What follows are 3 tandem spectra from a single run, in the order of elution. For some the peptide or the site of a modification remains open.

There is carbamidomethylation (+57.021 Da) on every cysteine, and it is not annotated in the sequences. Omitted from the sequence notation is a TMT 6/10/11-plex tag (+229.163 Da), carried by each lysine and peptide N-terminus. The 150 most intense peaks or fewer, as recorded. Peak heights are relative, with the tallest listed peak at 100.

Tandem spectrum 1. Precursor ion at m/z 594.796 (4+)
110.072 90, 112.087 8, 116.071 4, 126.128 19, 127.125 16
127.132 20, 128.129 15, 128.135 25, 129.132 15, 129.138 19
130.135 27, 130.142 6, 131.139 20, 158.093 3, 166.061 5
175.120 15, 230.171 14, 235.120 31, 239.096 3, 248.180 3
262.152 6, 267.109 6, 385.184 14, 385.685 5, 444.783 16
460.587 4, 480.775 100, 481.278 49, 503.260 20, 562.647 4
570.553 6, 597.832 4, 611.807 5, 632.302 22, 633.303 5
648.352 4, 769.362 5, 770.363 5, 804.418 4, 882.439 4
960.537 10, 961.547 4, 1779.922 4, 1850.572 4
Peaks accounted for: 175.120 y1 +R; 262.152 y2 +S; 960.537 b4; 480.775 b4^2; 597.832 b6^2 +PH; 648.352 b7^2 +T; 158.093 y1-17; 503.260 y5-98; 632.302 y6-98; 769.362 y7-98; 385.184 y7-98^2; 882.439 y8-98; 235.120 internal PH; 267.109 internal HE; 110.072 imm. H; 112.087 imm. R-17; 230.171 intact tag; 126.128 reporter; 127.125 reporter; 127.132 reporter; 128.129 reporter; 128.135 reporter; 129.132 reporter; 129.138 reporter; 130.135 reporter; 130.142 reporter; 131.139 reporter; 385.685 y7-98^2 iso1; 481.278 b4^2 iso1; 633.303 y6-98 iso1; 961.547 b4 iso1
Leading candidate: KEEDPHTTLHETAS[+79.9663]SR (confidence 65%); KEEDPHTTLHET[+79.9663]ASSR (confidence 25%); KEEDPHTTLHETASS[+79.9663]R (confidence 5%)
The peaks do not settle the modification site.

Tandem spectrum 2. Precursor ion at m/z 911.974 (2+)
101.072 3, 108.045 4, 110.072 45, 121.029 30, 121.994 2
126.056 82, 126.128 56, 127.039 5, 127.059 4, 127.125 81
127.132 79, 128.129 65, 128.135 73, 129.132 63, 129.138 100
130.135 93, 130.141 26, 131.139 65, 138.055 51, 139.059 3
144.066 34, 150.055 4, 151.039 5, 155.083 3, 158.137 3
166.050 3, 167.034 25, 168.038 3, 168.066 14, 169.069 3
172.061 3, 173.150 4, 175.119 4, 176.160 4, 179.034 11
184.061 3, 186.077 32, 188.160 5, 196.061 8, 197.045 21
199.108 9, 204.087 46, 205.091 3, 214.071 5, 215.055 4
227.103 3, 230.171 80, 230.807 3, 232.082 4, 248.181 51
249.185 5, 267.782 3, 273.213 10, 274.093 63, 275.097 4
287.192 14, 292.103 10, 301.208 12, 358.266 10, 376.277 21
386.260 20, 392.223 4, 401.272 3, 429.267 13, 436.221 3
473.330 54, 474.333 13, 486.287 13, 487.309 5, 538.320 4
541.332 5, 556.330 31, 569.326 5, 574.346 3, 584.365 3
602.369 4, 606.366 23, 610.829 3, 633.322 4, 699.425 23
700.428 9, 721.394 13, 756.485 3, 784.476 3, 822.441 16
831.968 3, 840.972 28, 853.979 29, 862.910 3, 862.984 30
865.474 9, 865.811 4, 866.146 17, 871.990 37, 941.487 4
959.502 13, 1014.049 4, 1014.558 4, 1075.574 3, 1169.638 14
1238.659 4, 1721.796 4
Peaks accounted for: 376.277 y1 +K; 606.366 y3 +TE; 721.394 y4 +D; 822.441 y5 +T; 959.502 y6 +H; 1169.638 y8 +PL; 287.192 b1 +G; 386.260 b2 +V; 487.309 b3 +T; 941.487 y6-18; 1238.659 y9-98; 556.330 b4-98; 610.829 b10-98^2; 358.266 a2; 862.984 parent-98^2; 110.072 imm. H; 230.171 intact tag; 126.128 reporter; 127.125 reporter; 127.132 reporter; 128.129 reporter; 128.135 reporter; 129.132 reporter; 129.138 reporter; 130.135 reporter; 130.141 reporter; 131.139 reporter
Leading candidate: GVTS[+79.9663]PLHTDTEK (confidence 98%)

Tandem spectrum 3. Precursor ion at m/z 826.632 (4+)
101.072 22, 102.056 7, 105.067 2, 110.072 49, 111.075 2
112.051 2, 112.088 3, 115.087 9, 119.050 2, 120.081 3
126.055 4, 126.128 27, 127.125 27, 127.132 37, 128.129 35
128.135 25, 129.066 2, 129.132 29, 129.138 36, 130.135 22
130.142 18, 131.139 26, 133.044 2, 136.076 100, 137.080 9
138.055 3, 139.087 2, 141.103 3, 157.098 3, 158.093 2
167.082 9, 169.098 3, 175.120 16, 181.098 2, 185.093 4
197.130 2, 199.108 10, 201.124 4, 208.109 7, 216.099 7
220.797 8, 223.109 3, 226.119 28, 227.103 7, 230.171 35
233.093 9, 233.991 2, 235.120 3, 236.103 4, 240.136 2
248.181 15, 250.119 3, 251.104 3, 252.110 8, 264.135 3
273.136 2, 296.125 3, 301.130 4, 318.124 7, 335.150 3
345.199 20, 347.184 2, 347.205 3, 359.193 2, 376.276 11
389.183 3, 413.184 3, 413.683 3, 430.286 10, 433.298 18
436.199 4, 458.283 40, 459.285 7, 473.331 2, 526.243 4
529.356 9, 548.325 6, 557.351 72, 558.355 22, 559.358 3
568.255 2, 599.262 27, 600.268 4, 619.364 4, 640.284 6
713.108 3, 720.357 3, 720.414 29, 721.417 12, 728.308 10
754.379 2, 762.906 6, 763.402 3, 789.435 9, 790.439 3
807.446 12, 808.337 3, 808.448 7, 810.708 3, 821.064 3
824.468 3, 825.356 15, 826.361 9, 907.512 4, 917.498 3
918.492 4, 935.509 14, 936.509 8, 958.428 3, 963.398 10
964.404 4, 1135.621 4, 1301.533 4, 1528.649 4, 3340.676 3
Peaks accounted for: 175.120 y1 +R; 335.150 y2 +C; 436.199 y3 +T; 599.262 y4 +Y; 728.308 y5 +E; 413.184 y6^2 +P; 345.199 b1 +D; 458.283 b2 +L; 557.351 b3 +V; 720.414 b4 +Y; 807.446 b5 +S; 935.509 b6 +Q; 1135.621 b8 +LS; 158.093 y1-17; 318.124 y2-17; 808.337 y6-17; 789.435 b5-18; 917.498 b6-18; 430.286 a2; 529.356 a3; 907.512 a6; 157.098 internal SP-28; 167.082 internal SP-18; 185.093 internal SP; 199.108 internal PE-28; 201.124 internal LS; 216.099 internal SQ; 223.109 internal YS-28; 226.119 internal PQ; 227.103 internal PE; 233.093 internal YS-18; 251.104 internal YS; 252.110 internal HN; 273.136 internal YH-28; 301.130 internal YH; 389.183 internal PQY; 526.243 internal PQYH; 640.284 internal PQYHN; 101.072 imm. Q; 102.056 imm. E; 110.072 imm. H; 112.088 imm. R-17; 133.044 imm. C(cam); 136.076 imm. Y; 230.171 intact tag; 126.128 reporter; 127.125 reporter; 127.132 reporter; 128.129 reporter; 128.135 reporter; 129.132 reporter; 129.138 reporter; 130.135 reporter; 130.142 reporter; 131.139 reporter; 111.075 imm. H iso1; 137.080 imm. Y iso1; 413.683 y6^2 iso1; 459.285 b2 iso1; 558.355 b3 iso1; 559.358 b3 iso2; 600.268 y4 iso1; 721.417 b4 iso1; 790.439 b5-18 iso1; 808.448 b5 iso1; 936.509 b6 iso1
Leading candidate: DLVYSQLSPQYHNLSYSSS[+79.9663]PEYTCR (confidence 40%); DLVYSQLSPQYHNLSY[+79.9663]SSSPEYTCR (confidence 15%); DLVYSQLSPQYHNLSYS[+79.9663]SSPEYTCR (confidence 10%); DLVYSQLSPQYHNLSYSS[+79.9663]SPEYTCR (confidence 10%); something else (confidence 25%)
The peaks do not settle the modification site.

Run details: This one is from Mus musculus. Phosphoproteomics of mouse models of neurodegeneration (CK-p25, 5XFAD, Tau P301S) in hippocampus and cortex, compared with wild-type or control mice. TMT-multiplexed peptides were enriched for phosphotyrosine, MAPK/CDK substrate motifs or global phosphopeptides. Urea lysis, trypsin digestion, TMT 6/10-plex labelling, pTyr IP plus IMAC, pSer/pThr motif IP, high-pH fractionation, Fe-NTA; nanoLC-MS/MS on Q Exactive Plus/HF-X Orbitrap, HCD. Recorded for this sample: method: TMT labelled, phosphopeptide enrichment, LC-MS/MS. The enzyme used for digestion was trypsin. MS/MS fragmentation: HCD.